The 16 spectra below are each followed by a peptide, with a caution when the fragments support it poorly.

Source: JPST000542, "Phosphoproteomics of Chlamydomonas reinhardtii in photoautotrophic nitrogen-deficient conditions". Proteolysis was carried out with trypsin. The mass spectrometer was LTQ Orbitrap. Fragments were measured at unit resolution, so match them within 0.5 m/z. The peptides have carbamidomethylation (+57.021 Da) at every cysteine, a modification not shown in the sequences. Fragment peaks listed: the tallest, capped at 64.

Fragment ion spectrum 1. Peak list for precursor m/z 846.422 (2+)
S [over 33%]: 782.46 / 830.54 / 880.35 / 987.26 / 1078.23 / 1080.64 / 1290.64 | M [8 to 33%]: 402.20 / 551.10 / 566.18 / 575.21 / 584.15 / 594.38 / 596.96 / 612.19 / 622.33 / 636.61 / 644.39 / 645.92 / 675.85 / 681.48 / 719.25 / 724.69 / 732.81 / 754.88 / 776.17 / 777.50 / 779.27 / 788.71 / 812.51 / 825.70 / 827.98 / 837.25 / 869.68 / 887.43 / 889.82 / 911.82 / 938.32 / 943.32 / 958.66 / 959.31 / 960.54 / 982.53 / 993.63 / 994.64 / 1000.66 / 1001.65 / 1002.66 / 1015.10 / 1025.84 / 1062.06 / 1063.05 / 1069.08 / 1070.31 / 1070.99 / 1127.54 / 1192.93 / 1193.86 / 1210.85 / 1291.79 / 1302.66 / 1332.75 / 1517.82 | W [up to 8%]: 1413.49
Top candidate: AGDSAPLSLPSLT(+79.97)GGLR
Estimated confidence: weak
Could also be: AGDSAPLSLPS(+79.97)LTGGLR (weak)
Fragment annotation for the leading candidate: b5 or y4 402.20 | y5-NH3 566.18 | b7-H2O 594.38 | b7 612.19 | y12++ 645.92 | y13++ or b8-H2O 681.48 | y8-H3PO4 or y15++ 782.46 | b9 812.51 | precursor-H2O++ 837.25 | y8 880.35 | y10-H3PO4 982.53 | y9 993.63 | y9 M+1 994.64 | y10 1080.64 | y12 1290.64 | y12 M+1 1291.79 | b16 1517.82

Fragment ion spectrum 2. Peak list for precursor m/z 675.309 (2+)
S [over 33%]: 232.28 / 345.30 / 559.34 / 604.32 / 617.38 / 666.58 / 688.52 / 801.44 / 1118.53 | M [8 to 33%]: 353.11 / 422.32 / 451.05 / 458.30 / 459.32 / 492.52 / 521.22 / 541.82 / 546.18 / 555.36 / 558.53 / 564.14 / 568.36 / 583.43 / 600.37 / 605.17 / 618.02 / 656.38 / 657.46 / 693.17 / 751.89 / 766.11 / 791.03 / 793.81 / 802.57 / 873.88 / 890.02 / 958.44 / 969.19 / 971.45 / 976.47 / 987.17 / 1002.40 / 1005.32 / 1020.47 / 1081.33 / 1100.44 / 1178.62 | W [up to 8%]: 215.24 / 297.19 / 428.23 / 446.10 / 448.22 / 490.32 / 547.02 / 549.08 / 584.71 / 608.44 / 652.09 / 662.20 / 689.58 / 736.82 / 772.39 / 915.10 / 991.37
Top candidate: TS(+79.97)S(+79.97)LLETLLGR
Estimated confidence: weak
Could also be: T(+79.97)SS(+79.97)LLETLLGR (very weak); T(+79.97)S(+79.97)SLLETLLGR (very weak)
Fragment annotation for the leading candidate: y2-NH3 215.24 | y2 232.28 | y3 345.30 | b4-H3PO4 451.05 | y4 458.30 | y9-H3PO4++ 492.52 | a4 521.22 | b4 549.08 | y5 559.34 | b5-H3PO4 564.14 | b5 662.20 | precursor-H2O++ 666.58 | y6 688.52 | y6 M+1 689.58 | b6-H3PO4 693.17 | y7 801.44 | y7 M+1 802.57 | b8 1005.32 | b9-H3PO4 1020.47 | y9 1081.33 | b9-H2O 1100.44 | b9 1118.53

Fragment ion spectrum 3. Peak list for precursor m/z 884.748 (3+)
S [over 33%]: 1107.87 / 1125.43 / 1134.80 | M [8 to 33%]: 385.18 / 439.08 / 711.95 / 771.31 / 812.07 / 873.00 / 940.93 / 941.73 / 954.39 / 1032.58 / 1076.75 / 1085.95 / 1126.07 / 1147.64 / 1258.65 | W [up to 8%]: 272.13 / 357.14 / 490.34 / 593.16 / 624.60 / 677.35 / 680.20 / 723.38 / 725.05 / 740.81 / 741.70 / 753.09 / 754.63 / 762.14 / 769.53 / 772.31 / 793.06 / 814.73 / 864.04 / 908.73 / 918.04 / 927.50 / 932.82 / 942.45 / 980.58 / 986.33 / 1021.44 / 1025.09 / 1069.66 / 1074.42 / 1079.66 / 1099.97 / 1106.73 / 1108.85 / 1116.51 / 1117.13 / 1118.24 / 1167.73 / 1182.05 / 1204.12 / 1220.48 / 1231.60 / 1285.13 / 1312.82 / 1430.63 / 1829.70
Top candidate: SLALPTGMPSVLAGGSTSADNTNAS(+79.97)PR
Estimated confidence: strong
Fragment annotation: a4 357.14 | b4 385.18 | y3 439.08 | b8 771.31 | b8 M+1 772.31 | y8 954.39 | y21-H3PO4++ 986.33 | y22-H2O++ 1076.75 | y22++ 1085.95 | b24++ 1107.87 | y23-H2O++ 1125.43 | y23++ 1134.80

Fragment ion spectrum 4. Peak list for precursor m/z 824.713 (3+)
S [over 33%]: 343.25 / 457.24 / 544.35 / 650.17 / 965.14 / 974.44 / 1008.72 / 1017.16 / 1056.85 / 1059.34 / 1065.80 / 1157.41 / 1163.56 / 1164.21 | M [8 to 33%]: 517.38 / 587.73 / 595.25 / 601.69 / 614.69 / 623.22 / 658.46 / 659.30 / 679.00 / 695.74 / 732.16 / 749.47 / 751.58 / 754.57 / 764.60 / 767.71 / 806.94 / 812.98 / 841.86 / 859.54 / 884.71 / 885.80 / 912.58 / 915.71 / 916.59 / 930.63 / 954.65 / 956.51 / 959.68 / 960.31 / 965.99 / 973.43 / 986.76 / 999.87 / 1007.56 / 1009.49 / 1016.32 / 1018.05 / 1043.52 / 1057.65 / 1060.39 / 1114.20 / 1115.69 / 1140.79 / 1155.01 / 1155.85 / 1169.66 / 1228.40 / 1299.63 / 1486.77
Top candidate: YSLS(+79.97)GSGVNLVAAGEGGEEASNPVK
Estimated confidence: very weak
Could also be: YSLSGS(+79.97)GVNLVAAGEGGEEASNPVK (very weak); YS(+79.97)LSGSGVNLVAAGEGGEEASNPVK (very weak)
Fragment annotation for the leading candidate: y3 343.25 | y4 457.24 | y5 544.35 | y12++ 587.73 | b12++ 614.69 | y13++ 623.22 | b13++ 650.17 | y14++ 658.46 | b14++ 679.00 | b7 732.16 | b17-H3PO4++ 751.58 | y16++ 764.60 | y9 930.63 | b21-H3PO4++ 959.68 | b10-H3PO4 960.31 | b20++ 965.14 | b21++ 1008.72 | b22-H3PO4++ 1016.32 | b22++ 1065.80 | b23++ 1114.20 | y24++ 1155.01 | b11 1157.41 | b24++ 1163.56 | b12 1228.40 | b13 1299.63

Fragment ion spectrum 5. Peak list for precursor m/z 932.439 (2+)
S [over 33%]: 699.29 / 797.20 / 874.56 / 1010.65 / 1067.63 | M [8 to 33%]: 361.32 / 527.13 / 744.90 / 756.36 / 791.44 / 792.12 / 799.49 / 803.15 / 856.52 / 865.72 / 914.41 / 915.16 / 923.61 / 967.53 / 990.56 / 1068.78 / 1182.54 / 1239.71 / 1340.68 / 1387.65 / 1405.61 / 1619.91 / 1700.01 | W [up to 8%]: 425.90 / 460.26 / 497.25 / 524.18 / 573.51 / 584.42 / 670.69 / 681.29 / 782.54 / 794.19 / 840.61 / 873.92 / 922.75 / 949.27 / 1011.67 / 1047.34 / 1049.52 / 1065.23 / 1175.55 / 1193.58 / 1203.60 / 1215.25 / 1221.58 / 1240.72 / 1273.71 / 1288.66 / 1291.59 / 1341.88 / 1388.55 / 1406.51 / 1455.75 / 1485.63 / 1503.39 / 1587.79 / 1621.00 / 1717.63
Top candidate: ALGS(+79.97)DTGDGPGGPELVTIK
Estimated confidence: very strong
Fragment annotation: y3 361.32 | y4 460.26 | b5 524.18 | b6-H3PO4 527.13 | y5 573.51 | b7-H3PO4 584.42 | b8-H3PO4 699.29 | b9-H3PO4 756.36 | y7-NH3 782.54 | y17-H3PO4++ 791.44 | b8 797.20 | y7 799.49 | y16-H2O++ 803.15 | y17++ 840.61 | y8 856.52 | precursor-H2O++ 923.61 | b12-H3PO4 967.53 | b11-H2O 990.56 | y10 1010.65 | y10 M+1 1011.67 | b12-H2O 1047.34 | y11-H2O 1049.52 | b12 1065.23 | y11 1067.63 | y11 M+1 1068.78 | y12 1182.54 | b14-H3PO4 1193.58 | y13-H2O 1221.58 | y13 1239.71 | y13 M+1 1240.72 | b14 1291.59 | y14 1340.68 | y14 M+1 1341.88 | b16-H3PO4 1405.61 | b16-H3PO4 M+1 1406.51 | y15 1455.75 | b16-H2O 1485.63 | b18-H3PO4 1619.91 | b18-H3PO4 M+1 1621.00 | b18 1717.63

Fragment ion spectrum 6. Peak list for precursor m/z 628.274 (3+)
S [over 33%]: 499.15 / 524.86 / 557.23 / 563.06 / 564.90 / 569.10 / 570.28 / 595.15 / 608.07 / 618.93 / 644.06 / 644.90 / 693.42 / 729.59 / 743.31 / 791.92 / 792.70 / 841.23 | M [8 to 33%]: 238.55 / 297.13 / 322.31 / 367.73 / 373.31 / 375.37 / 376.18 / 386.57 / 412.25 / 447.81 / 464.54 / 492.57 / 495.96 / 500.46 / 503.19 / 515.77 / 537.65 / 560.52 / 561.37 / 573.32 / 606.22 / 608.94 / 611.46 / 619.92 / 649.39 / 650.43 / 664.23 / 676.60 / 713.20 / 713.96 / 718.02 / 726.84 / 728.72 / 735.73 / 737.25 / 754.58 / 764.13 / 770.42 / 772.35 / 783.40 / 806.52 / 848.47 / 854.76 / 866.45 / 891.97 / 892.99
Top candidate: TTGS(+79.97)AVAS(+79.97)PTTGYRPTR
Estimated confidence: weak
Could also be: T(+79.97)TGSAVAS(+79.97)PTTGYRPTR (very weak); TTGS(+79.97)AVASPT(+79.97)TGYRPTR (very weak); TT(+79.97)GSAVAS(+79.97)PTTGYRPTR (very weak)
Fragment annotation for the leading candidate: y3 373.31 | y6++ 375.37 | b6-H3PO4 499.15 | y9++ 524.86 | y10++ 608.07 | y11++ 644.06 | y12++ 693.42 | b8-H3PO4 737.25 | y15++ 841.23 | b16++ 854.76

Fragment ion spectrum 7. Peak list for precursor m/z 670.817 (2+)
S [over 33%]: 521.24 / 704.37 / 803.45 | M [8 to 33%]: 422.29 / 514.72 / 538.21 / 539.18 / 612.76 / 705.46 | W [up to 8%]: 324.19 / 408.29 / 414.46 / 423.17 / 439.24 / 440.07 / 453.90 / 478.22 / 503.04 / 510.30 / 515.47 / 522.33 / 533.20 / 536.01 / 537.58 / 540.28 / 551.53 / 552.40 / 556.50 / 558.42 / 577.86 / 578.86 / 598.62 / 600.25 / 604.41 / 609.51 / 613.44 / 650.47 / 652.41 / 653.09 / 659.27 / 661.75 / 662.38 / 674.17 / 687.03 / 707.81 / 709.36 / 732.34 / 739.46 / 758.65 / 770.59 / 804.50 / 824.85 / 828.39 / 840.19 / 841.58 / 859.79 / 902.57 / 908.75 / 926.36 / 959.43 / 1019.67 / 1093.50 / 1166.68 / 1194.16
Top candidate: LTS(+79.97)GVVPEGVM(+15.99)R
Estimated confidence: moderate
Could also be: LT(+79.97)SGVVPEGVM(+15.99)R (very weak)
Fragment annotation for the leading candidate: b4-NH3 422.29 | b4-NH3 M+1 423.17 | y4 478.22 | a5 510.30 | y10-H3PO4++ 514.72 | b5 538.21 | b6-H3PO4 539.18 | b6-H3PO4 M+1 540.28 | y6 704.37 | y6 M+1 705.46 | y7 803.45 | y7 M+1 804.50 | b10 1019.67 | b11 1166.68

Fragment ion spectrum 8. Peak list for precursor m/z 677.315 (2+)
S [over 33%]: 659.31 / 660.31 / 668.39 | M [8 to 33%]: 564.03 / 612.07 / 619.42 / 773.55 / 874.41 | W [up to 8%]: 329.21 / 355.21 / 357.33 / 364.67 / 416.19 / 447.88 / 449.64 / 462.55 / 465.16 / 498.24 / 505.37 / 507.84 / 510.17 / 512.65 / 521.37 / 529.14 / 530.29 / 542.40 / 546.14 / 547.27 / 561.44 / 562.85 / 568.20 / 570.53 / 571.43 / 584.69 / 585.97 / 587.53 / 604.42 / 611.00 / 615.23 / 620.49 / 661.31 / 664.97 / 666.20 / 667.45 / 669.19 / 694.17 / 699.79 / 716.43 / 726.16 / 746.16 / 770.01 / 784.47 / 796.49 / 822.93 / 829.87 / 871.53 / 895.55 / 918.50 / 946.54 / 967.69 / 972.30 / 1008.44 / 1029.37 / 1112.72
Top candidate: QLS(+79.97)ATLPM(+15.99)SPGR
Estimated confidence: very strong
Fragment annotation: y3 329.21 | y4 416.19 | y10-H3PO4++ 507.84 | y5-NH3 546.14 | y5-NH3 M+1 547.27 | b5-NH3 564.03 | y6 660.31 | y6 M+1 661.31 | precursor-H2O++ 668.39 | b6 694.17 | y7 773.55 | y8 874.41 | b9-NH3 1008.44

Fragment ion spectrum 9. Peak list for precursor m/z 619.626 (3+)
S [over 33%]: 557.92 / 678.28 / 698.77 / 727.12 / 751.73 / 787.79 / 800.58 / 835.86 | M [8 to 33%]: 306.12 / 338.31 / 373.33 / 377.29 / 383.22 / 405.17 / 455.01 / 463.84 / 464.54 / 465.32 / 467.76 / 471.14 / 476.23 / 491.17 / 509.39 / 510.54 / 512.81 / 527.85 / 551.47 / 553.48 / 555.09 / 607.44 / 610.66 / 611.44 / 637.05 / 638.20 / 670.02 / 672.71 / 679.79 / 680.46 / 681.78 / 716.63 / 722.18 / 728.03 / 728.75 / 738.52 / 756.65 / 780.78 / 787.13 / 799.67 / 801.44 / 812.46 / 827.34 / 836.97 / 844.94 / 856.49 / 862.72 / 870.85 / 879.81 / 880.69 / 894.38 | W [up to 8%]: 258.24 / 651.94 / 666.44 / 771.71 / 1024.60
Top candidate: VSAFGGSVQPSTSGS(+79.97)RPR
Estimated confidence: very weak
Could also be: VSAFGGSVQPSTS(+79.97)GSRPR (very weak); VSAFGGSVQPST(+79.97)SGSRPR (very weak); VSAFGGSVQPS(+79.97)TSGSRPR (very weak)
Fragment annotation for the leading candidate: b3 258.24 | b4 405.17 | b11++ 509.39 | y9++ 512.81 | y16+++ 557.92 | b15-H3PO4++ 666.44 | y12++ 670.02 | y13++ 698.77 | y14++ 727.12 | y15-H3PO4++ 751.73 | y16-H3PO4++ 787.13 | y15++ 800.58 | y16++ 835.86 | y9 1024.60

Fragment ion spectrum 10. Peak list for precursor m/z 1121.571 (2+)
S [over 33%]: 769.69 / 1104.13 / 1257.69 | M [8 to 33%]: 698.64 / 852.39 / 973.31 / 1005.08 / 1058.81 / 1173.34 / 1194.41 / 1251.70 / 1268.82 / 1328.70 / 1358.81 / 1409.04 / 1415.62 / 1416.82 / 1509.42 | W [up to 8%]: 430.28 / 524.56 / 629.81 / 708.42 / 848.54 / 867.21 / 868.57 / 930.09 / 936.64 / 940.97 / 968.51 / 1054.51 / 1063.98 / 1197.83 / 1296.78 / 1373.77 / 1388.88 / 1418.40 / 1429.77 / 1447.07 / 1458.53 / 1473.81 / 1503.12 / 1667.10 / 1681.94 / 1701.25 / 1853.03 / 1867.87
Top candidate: QLAFST(+79.97)VGTPDYIAPEVLLK
Estimated confidence: weak
Could also be: QLAFS(+79.97)TVGTPDYIAPEVLLK (very weak)
Fragment annotation for the leading candidate: y11++ 629.81 | y6 698.64 | y13++ 708.42 | y7 769.69 | y15++ 848.54 | b9-NH3 968.51 | a10 1054.51 | b11 1197.83 | y11 1257.69 | y12 1358.81 | y13 1415.62 | b14-H3PO4 1447.07 | b13 1473.81 | b17-NH3 1853.03

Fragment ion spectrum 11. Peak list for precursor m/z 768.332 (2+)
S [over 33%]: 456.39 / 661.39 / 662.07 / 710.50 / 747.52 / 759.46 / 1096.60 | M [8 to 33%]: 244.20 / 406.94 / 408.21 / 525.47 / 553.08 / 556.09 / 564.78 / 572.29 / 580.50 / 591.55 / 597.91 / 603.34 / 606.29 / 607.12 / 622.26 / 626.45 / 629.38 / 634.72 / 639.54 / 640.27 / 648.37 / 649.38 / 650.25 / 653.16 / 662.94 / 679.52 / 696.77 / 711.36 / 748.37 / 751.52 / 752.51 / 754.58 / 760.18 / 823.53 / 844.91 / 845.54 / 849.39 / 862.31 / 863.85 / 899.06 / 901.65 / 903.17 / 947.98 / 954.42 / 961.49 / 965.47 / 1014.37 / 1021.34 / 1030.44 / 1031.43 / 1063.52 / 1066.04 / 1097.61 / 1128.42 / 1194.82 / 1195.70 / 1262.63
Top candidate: T(+79.97)LLS(+79.97)VDRSEMPK
Estimated confidence: very strong
Fragment annotation: y2 244.20 | b3 408.21 | y9++ 564.78 | b10-H3PO4++ 597.91 | y6 747.52 | y6 M+1 748.37 | precursor-H2O++ 759.46 | y7 862.31 | y8 961.49 | b8-H2O 1014.37 | y9-H3PO4 1030.44 | y9-H3PO4 M+1 1031.43 | b9-H3PO4 1063.52 | y9 1128.42

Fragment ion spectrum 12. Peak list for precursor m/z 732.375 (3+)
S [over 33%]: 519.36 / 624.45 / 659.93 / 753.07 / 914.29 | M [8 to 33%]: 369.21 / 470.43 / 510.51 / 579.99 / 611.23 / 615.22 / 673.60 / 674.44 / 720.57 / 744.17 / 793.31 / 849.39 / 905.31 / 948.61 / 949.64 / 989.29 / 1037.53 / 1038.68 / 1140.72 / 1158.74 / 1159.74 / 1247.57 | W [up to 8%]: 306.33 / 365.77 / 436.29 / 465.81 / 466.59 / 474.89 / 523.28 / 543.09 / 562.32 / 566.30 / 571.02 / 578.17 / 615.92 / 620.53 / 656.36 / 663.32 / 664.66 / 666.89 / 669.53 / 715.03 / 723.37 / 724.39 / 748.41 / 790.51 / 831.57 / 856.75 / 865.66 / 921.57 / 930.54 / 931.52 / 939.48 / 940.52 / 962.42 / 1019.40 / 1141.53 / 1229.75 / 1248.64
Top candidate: ISPAPPGAGTVPIPTDLPTS(+79.97)AR
Estimated confidence: strong
Could also be: ISPAPPGAGTVPIPTDLPT(+79.97)SAR (very weak)
Fragment annotation for the leading candidate: y5++ 306.33 | b4 369.21 | y9-H3PO4++ 470.43 | b11++ 474.89 | y9++ 519.36 | b12++ 523.28 | b13++ 579.99 | y5 611.23 | y11-H2O++ 615.22 | b7 620.53 | y11++ 624.45 | y14-H2O++ 744.17 | b9 748.41 | y14++ 753.07 | b17++ 793.31 | b10 849.39 | y18++ 914.29 | b11-H2O 930.54 | y9-H3PO4 939.48 | b11 948.61 | y20-H2O++ 989.29 | y9-H2O 1019.40 | y9 1037.53 | y9 M+1 1038.68 | b13-H2O 1140.72 | b13-H2O M+1 1141.53 | b13 1158.74 | b13 M+1 1159.74 | y11 1247.57

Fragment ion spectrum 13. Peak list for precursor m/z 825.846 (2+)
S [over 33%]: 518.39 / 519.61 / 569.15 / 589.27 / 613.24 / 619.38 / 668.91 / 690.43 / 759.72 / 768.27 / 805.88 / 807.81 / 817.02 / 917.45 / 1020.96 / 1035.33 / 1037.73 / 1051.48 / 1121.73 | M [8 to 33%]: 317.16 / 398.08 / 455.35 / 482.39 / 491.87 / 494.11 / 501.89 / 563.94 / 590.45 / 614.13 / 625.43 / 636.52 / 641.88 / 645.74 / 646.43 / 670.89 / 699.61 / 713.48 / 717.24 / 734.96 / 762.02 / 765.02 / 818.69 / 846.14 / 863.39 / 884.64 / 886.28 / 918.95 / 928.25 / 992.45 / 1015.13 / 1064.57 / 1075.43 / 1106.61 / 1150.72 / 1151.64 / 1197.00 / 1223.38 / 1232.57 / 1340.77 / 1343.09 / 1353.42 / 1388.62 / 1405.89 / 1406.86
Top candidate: M(+15.99)S(+79.97)SQGM(+15.99)VQTAGGSAVK
Estimated confidence: moderate
Could also be: M(+15.99)SS(+79.97)QGM(+15.99)VQTAGGSAVK (very weak)
Fragment annotation for the leading candidate: y3 317.16 | y6 518.39 | b5-H2O 569.15 | y7 589.27 | y7 M+1 590.45 | y13++ 625.43 | y14++ 668.91 | y8 690.43 | b6-NH3 717.24 | precursor-H2O++ 817.02 | y9 818.69 | b8-H3PO4 863.39 | y10 917.45 | b10-H3PO4 1035.33 | y11 1064.57 | y12 1121.73 | b14-NH3 1388.62

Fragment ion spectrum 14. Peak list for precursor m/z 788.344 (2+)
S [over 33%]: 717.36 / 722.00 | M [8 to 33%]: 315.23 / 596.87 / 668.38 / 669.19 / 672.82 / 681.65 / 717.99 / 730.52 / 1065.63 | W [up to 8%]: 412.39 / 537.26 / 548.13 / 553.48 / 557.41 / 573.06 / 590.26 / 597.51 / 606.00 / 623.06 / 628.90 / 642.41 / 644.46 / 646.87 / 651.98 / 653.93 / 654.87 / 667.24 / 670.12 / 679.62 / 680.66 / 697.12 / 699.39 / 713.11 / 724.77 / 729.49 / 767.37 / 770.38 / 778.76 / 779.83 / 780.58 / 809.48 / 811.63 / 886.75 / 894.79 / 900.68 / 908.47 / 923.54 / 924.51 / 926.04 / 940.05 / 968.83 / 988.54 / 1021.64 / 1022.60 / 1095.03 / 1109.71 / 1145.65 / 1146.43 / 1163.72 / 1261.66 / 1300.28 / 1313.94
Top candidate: T(+79.97)SDGLVRVS(+79.97)ADPAK
Estimated confidence: weak
Could also be: TS(+79.97)DGLVRVS(+79.97)ADPAK (weak)
Fragment annotation for the leading candidate: y3 315.23 | y4-H2O 412.39 | y11-H3PO4++ 548.13 | y11++ 596.87 | y6 668.38 | y6 M+1 669.19 | y7 767.37 | y8 923.54 | b11-H3PO4 1163.72 | b11 1261.66

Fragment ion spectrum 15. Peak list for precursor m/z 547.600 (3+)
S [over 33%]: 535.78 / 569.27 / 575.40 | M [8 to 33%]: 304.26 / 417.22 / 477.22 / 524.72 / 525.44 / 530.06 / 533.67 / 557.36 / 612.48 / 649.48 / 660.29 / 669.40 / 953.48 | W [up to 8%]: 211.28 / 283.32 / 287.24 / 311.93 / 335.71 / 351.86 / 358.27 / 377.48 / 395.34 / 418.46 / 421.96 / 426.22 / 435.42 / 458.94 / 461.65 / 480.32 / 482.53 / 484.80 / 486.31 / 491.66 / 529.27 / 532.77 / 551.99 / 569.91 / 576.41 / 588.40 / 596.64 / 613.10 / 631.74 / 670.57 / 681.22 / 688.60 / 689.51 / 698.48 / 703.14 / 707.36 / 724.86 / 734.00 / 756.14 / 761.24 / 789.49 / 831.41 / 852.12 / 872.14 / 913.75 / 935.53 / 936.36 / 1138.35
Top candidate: LNSS(+79.97)LDAATLASLER
Estimated confidence: moderate
Could also be: LNS(+79.97)SLDAATLASLER (very weak)
Fragment annotation for the leading candidate: y2 304.26 | y7++ 395.34 | y3 417.22 | b9++ 477.22 | b10-H3PO4++ 484.80 | y4-H2O 486.31 | b10-H2O++ 524.72 | b10++ 533.67 | y5-H2O 557.36 | b11++ 569.27 | y5 575.40 | y5 M+1 576.41 | b13-H2O++ 660.29 | b13++ 669.40 | y6 688.60 | y6 M+1 689.51 | y13++ 707.36 | b14++ 734.00 | y7 789.49 | b9 953.48

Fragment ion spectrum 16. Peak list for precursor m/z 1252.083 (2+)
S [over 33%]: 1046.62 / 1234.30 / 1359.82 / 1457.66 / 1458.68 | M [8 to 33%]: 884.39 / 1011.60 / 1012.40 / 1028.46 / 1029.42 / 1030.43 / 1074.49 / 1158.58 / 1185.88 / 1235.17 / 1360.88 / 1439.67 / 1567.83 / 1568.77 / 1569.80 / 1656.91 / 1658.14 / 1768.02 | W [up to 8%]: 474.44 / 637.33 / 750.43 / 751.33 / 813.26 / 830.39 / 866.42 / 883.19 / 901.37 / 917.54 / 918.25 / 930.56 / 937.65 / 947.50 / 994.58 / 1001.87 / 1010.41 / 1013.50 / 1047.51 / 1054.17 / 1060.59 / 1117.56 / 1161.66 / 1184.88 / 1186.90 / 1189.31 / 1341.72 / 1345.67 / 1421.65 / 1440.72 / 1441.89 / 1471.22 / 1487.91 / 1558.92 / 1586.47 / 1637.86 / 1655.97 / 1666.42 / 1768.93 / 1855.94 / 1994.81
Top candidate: GNSQNFAQAQPTTLQS(+79.97)LYDLAR
Estimated confidence: very strong
Fragment annotation: y4 474.44 | y5 637.33 | y6 750.43 | b8-NH3 830.39 | b9-NH3 901.37 | y7 917.54 | y8-H3PO4 947.50 | b10-H2O or y8-NH3 1028.46 | b10-NH3 1029.42 | b10-NH3 M+1 1030.43 | b10 1046.62 | b10 M+1 1047.51 | y9-H3PO4 1060.59 | y19-H3PO4++ 1074.49 | y20-H3PO4++ 1117.56 | y9 1158.58 | y10-H3PO4 1161.66 | b13 1345.67 | y12-H3PO4 1359.82 | y12-H2O 1439.67 | y12 1457.66 | y13-H3PO4 1487.91 | y14-H3PO4 1558.92 | y13-H2O 1567.83 | b15-H2O or y13-NH3 1568.77 | b16-H3PO4 1655.97 | y14 1656.91 | y15-NH3 1768.02 | y16 1855.94